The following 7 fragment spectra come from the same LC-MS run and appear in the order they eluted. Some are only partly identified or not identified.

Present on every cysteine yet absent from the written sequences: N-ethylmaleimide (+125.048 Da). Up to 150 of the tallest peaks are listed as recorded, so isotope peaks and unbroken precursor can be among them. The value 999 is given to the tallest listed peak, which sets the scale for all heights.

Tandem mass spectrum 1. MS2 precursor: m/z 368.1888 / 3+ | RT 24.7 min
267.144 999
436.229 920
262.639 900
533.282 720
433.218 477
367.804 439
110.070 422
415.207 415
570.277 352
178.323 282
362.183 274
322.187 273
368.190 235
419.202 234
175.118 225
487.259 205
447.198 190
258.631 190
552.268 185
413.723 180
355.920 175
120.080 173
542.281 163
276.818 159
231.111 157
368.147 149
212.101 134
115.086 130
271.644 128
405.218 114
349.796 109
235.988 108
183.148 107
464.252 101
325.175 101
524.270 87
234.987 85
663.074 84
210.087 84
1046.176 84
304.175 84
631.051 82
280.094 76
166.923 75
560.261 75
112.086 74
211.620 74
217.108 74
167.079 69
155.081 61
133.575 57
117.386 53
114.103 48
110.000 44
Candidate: EFRHPNFR 99%
Modifications: none
Precursor neutral mass: 1101.545 Da
Cleavage: one end was not made by the enzyme
Assignments: 267.14 (y(4)++), 436.23 (y(3)), 533.28 (y(4)), 433.22 (b(3)), 110.07 (H immonium), 415.21 (b(3)-H2O), 570.28 (b(4)), 362.18 (precursor-H2O+++), 322.19 (y(2)), 368.19 (precursor+++), 419.20 (y(3)-NH3), 175.12 (y(1)), 487.26 (y(7)++), 258.63 (y(4)-NH3++), 552.27 (b(4)-H2O), 413.72 (y(6)++), 120.08 (F immonium), 542.28 (a(4)), 212.10 (internal PN), 325.18 (y(7)+++), 304.18 (y(2)-H2O), 112.09 (R-NH3 immonium)

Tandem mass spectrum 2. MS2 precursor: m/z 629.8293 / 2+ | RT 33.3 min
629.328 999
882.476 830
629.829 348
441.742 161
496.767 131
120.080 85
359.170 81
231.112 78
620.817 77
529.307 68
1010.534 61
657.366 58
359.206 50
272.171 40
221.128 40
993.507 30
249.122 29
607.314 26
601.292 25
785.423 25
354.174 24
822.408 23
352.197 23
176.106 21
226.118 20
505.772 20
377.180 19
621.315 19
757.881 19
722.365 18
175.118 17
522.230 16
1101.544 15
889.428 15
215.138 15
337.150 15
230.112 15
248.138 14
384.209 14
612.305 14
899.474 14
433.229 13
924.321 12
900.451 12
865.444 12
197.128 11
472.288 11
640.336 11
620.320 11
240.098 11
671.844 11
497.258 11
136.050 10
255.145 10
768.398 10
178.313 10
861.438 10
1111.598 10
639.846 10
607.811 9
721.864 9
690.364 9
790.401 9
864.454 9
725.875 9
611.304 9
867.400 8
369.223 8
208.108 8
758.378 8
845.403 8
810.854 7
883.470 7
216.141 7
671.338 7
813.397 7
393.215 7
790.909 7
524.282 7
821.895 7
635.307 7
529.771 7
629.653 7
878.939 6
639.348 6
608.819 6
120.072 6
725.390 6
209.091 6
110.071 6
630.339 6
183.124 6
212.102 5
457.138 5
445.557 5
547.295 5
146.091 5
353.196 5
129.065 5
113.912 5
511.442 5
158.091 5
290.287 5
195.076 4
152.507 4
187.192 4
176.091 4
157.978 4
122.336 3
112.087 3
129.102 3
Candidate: FTQPQQGLSPR 99%
Modifications: none
Protein match: BY PROTMAP: gi|472583799|gb|EMS21423.1| epidermal growth factor receptor substrate 15 [Rhodosporidium toruloides NP11] gi|647402217|emb|CDR48498.1| RHTO0S18e01376g1_1 [Rhodosporidium toruloides] (FGENESH: predicted gene_4.77, A0A0K3CD12)
Organism: Rhodotorula toruloides
Precursor neutral mass: 1257.644 Da
Assignments: 882.48 (y(8)), 629.83 (precursor++), 441.74 (y(8)++), 496.77 (y(9)-H2O++), 120.08 (F immonium), 359.17 (b(3)-H2O), 231.11 (b(2)-H2O), 620.82 (precursor-H2O++), 529.31 (y(5)), 1010.53 (y(9)), 657.37 (y(6)), 359.21 (y(3)), 272.17 (y(2)), 221.13 (a(2)), 993.51 (y(9)-NH3), 249.12 (b(2)), 785.42 (y(7)), 354.17 (internal QPQ), 226.12 (internal QP), 505.77 (y(9)++), 377.18 (b(3)), 621.32 (precursor-H2O++ isotope), 175.12 (y(1)), 230.11 (internal TQ), 384.21 (y(7)-H2O++), 433.23 (y(8)-NH3++), 900.45 (b(8)), 865.44 (y(8)-NH3), 472.29 (y(4)), 640.34 (y(6)-NH3), 497.26 (y(9)-NH3++), 255.15 (y(2)-NH3), 768.40 (y(7)-NH3), 393.22 (y(7)++), 524.28 (internal PQQGL), 212.10 (internal TQ-H2O), 158.09 (y(1)-NH3), 112.09 (R-NH3 immonium)

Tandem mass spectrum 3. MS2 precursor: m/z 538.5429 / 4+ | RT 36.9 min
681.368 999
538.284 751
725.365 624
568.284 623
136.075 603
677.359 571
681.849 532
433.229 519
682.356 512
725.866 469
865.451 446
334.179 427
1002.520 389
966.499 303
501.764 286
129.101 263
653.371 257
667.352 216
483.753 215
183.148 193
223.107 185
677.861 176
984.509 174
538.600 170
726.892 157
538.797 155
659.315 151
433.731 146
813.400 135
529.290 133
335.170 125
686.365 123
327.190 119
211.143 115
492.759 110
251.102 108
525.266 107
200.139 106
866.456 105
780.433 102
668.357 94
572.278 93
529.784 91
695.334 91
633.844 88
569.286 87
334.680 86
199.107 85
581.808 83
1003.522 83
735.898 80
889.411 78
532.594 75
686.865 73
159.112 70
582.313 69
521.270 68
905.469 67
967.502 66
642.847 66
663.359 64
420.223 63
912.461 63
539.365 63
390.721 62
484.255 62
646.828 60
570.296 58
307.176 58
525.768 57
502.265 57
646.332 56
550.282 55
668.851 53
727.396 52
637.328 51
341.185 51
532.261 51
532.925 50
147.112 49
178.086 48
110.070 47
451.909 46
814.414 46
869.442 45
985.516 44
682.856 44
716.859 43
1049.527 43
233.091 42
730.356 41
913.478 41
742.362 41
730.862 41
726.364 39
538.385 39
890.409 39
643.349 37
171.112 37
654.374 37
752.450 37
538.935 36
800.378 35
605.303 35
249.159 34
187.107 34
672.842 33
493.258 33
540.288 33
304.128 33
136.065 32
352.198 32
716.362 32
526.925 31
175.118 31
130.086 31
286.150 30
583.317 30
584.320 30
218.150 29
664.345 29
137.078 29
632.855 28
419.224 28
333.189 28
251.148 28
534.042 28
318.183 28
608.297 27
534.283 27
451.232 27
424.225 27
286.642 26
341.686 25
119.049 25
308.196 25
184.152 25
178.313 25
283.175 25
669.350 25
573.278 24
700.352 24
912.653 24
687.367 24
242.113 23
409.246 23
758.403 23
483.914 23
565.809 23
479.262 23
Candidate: ERPAGGIVST[-18.0106]AKPPLSSTSSAR 80%
Precursor neutral mass: 2150.142 Da
Assignments: 681.37 (b(7)), 568.28 (b(6)), 677.36 (y(14)-H2O++), 1002.52 (y(10)), 501.76 (y(10)++), 653.37 (a(7)), 677.86 (y(14)-H2O++ isotope), 984.51 (y(10)-H2O), 726.89 (y(15)-H2O++), 686.37 (y(14)++), 492.76 (y(10)-H2O++), 780.43 (b(8)), 695.33 (y(7)), 633.84 (y(13)-H2O++), 569.29 (b(6) isotope), 1003.52 (y(10) isotope), 735.90 (y(15)++), 686.87 (y(14)++ isotope), 521.27 (y(5)), 905.47 (y(9)), 642.85 (y(13)++), 663.36 (b(7)-H2O), 420.22 (y(4)), 390.72 (b(8)++), 502.27 (y(10)++ isotope), 727.40 (y(15)-H2O++ isotope), 341.19 (b(7)++), 985.52 (y(10)-H2O isotope), 643.35 (y(13)++ isotope), 654.37 (a(7) isotope), 493.26 (y(10)-H2O++ isotope), 540.29 (a(6)), 175.12 (y(1)), 286.15 (b(2)), 664.35 (b(7)-NH3), 333.19 (y(3)), 534.04 (precursor-H2O++++), 608.30 (y(6)), 534.28 (precursor-NH3++++), 341.69 (b(7)++ isotope), 308.20 (internal PPL), 283.18 (internal T[-18.0106]AK), 687.37 (y(14)++ 2nd isotope), 242.11 (internal ST[-18.0106]A), 565.81 (y(11)++)

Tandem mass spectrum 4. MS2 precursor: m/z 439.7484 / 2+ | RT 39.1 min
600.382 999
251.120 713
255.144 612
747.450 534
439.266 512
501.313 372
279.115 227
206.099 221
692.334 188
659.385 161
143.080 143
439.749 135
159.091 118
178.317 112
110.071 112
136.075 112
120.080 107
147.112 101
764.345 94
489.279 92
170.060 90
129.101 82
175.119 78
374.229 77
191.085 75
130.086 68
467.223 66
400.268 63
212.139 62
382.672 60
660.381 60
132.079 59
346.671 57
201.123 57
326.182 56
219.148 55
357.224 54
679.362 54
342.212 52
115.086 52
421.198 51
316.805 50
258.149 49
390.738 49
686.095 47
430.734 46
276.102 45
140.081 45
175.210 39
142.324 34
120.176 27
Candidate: MFVTRPK 98%
Modifications: none
Precursor neutral mass: 877.482 Da
Cleavage: one end was not made by the enzyme
Assignments: 600.38 (y(5)), 251.12 (a(2)), 747.45 (y(6)), 501.31 (y(4)), 279.12 (b(2)), 439.75 (precursor++), 120.08 (F immonium), 147.11 (y(1)), 129.10 (y(1)-H2O), 374.23 (y(6)++), 130.09 (y(1)-NH3), 400.27 (y(3)), 201.12 (internal VT), 357.22 (internal VTR)

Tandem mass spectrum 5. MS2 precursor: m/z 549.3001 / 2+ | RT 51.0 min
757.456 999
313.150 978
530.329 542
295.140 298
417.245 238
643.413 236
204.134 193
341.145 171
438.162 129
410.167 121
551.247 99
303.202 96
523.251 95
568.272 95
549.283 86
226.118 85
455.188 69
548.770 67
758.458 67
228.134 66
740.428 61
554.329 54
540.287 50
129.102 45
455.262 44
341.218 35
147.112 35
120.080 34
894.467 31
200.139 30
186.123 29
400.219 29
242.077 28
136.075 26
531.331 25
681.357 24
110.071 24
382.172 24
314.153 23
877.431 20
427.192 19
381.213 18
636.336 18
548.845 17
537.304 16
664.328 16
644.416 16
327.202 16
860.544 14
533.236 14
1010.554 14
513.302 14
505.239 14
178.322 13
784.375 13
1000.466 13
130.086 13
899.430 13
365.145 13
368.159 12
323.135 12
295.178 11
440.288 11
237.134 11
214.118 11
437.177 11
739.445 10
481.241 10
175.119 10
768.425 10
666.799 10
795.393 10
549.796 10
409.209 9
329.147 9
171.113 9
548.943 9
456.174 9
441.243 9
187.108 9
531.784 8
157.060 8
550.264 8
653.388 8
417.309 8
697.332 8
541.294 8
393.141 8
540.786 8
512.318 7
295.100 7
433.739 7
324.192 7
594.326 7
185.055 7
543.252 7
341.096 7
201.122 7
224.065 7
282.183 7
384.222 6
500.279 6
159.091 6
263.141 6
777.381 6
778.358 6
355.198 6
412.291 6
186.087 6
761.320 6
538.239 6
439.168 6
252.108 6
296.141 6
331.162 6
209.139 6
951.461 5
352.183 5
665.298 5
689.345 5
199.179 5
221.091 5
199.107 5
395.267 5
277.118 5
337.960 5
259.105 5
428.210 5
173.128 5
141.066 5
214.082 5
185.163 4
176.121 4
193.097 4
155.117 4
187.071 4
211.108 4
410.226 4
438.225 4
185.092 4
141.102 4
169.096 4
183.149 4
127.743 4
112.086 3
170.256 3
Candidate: SD[-18.0106]GVNIINVGK 65%; or S[-18.0106]DGVNIINVGK 25%
Localization is not certain.
Protein match: Small ribosomal subunit protein uS2 (FGENESH: predicted gene_3.346, A0A061AVR2)
Organism: Rhodotorula toruloides
Precursor neutral mass: 1096.586 Da
Assignments under the best match: 757.46 (y(7)), 313.15 (a(4)), 530.33 (y(5)), 417.25 (y(4)), 643.41 (y(6)), 204.13 (y(2)), 341.15 (b(4)), 438.16 (b(5)-NH3), 551.25 (b(6)-NH3), 303.20 (y(3)), 568.27 (b(6)), 455.19 (b(5)), 758.46 (y(7) isotope), 228.13 (internal NI), 740.43 (y(7)-NH3), 129.10 (y(1)-H2O), 455.26 (internal NIIN), 341.22 (internal NII), 147.11 (y(1)), 894.47 (b(9)), 200.14 (internal NI-CO), 186.12 (y(2)-H2O), 400.22 (y(4)-NH3), 242.08 (b(3)), 531.33 (y(5) isotope), 681.36 (b(7)), 314.15 (a(4) isotope), 427.19 (a(5)), 664.33 (b(7)-NH3), 644.42 (y(6) isotope), 327.20 (internal VNI), 1010.55 (y(10)), 513.30 (y(5)-NH3), 130.09 (y(1)-NH3), 368.16 (internal D[-18.0106]GVN), 323.14 (b(4)-H2O), 440.29 (internal VNII), 214.12 (internal VN), 437.18 (b(5)-H2O), 795.39 (b(8)), 187.11 (y(2)-NH3), 157.06 (a(2)), 185.06 (b(2)), 224.07 (b(3)-H2O), 384.22 (internal GVNI), 777.38 (b(8)-H2O), 439.17 (b(5)-NH3 isotope), 214.08 (a(3))

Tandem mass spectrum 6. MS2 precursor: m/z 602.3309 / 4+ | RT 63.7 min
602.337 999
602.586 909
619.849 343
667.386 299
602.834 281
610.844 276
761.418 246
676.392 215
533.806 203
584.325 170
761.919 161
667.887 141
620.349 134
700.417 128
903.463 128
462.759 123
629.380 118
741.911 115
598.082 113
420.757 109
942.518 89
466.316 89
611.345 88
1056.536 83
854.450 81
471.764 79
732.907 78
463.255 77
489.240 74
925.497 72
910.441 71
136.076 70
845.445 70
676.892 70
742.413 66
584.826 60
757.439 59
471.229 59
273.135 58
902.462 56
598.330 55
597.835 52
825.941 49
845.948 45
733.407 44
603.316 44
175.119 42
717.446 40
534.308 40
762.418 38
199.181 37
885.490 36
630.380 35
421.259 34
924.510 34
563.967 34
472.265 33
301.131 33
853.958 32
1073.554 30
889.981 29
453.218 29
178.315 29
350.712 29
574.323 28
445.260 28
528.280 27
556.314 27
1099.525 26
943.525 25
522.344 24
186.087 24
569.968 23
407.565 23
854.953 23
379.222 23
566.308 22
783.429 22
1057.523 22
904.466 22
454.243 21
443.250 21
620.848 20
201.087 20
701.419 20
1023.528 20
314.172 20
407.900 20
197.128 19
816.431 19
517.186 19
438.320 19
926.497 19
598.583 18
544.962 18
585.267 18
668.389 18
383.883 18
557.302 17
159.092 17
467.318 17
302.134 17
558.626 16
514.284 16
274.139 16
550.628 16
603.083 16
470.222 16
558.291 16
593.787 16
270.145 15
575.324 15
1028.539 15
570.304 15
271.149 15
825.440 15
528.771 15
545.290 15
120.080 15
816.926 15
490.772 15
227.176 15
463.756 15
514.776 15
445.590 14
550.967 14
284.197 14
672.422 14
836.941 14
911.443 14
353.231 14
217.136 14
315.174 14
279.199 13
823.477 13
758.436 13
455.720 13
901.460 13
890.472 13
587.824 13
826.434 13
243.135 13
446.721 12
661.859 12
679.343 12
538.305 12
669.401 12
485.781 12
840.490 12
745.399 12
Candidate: RPVIYAGQGMLAT[-18.0106]PEGPELLRR 35%
Precursor neutral mass: 2405.294 Da
Assignments: 602.34 (precursor++++), 602.59 (precursor++++ isotope), 667.39 (y(12)++), 602.83 (precursor++++ 2nd isotope), 610.84 (y(11)++), 761.42 (y(14)++), 533.81 (y(9)++), 761.92 (y(14)++ isotope), 667.89 (y(12)++ isotope), 700.42 (b(6)), 462.76 (b(9)-H2O++), 629.38 (b(5)), 598.08 (precursor-NH3++++), 420.76 (y(7)++), 942.52 (b(9)), 466.32 (b(4)), 611.35 (y(11)++ isotope), 1056.54 (b(10)-NH3), 471.76 (b(9)++), 732.91 (y(13)++), 925.50 (b(9)-NH3), 136.08 (Y immonium), 845.45 (y(16)-NH3++), 757.44 (b(7)), 598.33 (precursor-NH3++++ isotope), 597.84 (precursor-H2O++++), 845.95 (y(16)-NH3++ isotope), 733.41 (y(13)++ isotope), 175.12 (y(1)), 534.31 (y(9)++ isotope), 762.42 (y(14)++ 2nd isotope), 199.18 (internal LL-CO), 885.49 (b(8)), 630.38 (b(5) isotope), 421.26 (y(7)++ isotope), 924.51 (b(9)-H2O), 472.27 (b(9)++ isotope), 853.96 (y(16)++), 1073.55 (b(10)), 350.71 (b(6)++), 445.26 (y(12)+++), 528.28 (b(10)-H2O++), 943.53 (b(9) isotope), 186.09 (internal GQ), 407.57 (y(11)+++), 379.22 (b(7)++), 443.25 (b(8)++), 701.42 (b(6) isotope), 407.90 (y(11)+++ isotope), 197.13 (internal PV), 438.32 (a(4)), 926.50 (b(9)-NH3 isotope), 598.58 (precursor-NH3++++ 2nd isotope), 668.39 (y(12)++ 2nd isotope), 383.88 (y(10)+++), 467.32 (b(4) isotope), 550.63 (y(15)+++), 603.08 (precursor++++ 3rd isotope), 825.44 (y(15)++), 528.77 (b(10)-NH3++), 227.18 (internal LL), 445.59 (y(12)+++ isotope), 550.97 (y(15)+++ isotope), 672.42 (a(6)), 353.23 (b(3)), 279.20 (y(4)++), 823.48 (y(7)-NH3), 758.44 (b(7) isotope), 243.14 (internal EL), 661.86 (b(13)-H2O++), 669.40 (y(5)-NH3)

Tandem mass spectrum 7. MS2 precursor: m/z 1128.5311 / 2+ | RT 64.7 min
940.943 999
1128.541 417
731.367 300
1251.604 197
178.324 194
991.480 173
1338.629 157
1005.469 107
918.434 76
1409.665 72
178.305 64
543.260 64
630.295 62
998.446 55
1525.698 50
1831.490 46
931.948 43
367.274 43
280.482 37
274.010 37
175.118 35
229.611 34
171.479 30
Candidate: FLDPPYNASPYPYPPSTSSR 90%
Modifications: none
Protein match: VLRF1 domain-containing protein (FGENESH: predicted gene_16.80, A0A0K3CQB2)
Organism: Rhodotorula toruloides
Precursor neutral mass: 2255.048 Da
Cleavage: one end was not made by the enzyme
Assignments: 940.94 (y(17)++), 731.37 (y(7)), 1251.60 (y(11)), 991.48 (y(9)), 1338.63 (y(12)), 1005.47 (b(9)), 918.43 (b(8)), 1409.67 (y(13)), 1525.70 (b(13)), 175.12 (y(1))

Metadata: The study covers Yarrowia lipolytica and Rhodotorula toruloides. Sample conditions: strain: IFO0880; material: cells; method: label-free data-dependent acquisition, Orbitrap Fusion Lumos. Peptides were produced with trypsin as the protease. The method of fragmentation was HCD.